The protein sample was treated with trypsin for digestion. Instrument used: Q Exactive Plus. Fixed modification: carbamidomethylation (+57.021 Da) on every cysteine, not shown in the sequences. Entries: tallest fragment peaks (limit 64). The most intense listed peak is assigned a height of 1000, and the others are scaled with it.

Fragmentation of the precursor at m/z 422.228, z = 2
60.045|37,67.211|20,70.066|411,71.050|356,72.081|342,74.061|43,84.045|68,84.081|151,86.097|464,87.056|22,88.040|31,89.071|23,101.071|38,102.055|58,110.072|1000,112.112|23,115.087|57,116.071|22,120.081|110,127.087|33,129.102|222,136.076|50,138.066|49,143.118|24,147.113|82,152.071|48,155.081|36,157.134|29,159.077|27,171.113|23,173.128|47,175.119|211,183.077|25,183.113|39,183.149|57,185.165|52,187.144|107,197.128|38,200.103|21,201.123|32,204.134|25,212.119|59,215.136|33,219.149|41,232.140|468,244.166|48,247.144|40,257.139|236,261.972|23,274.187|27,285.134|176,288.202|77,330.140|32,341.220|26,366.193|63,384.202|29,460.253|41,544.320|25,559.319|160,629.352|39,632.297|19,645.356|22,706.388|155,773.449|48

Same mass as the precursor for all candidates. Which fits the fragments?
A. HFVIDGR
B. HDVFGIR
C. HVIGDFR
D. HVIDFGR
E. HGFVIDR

A, sequence HFVIDGR.

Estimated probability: 95%
Labelled peaks: 175.119 y1+; 232.140 y2+; 460.253 y4+; 559.319 y5+; 706.388 y6+; 285.134 b2+; 384.202 b3+; 330.140 y3-NH3+; 366.193 b3-H2O+; 257.139 a2+; 219.149 internal FV-CO; 247.144 internal FV; 72.081 imm(V); 86.097 imm(L/I); 88.040 imm(D); 110.072 imm(H); 120.081 imm(F)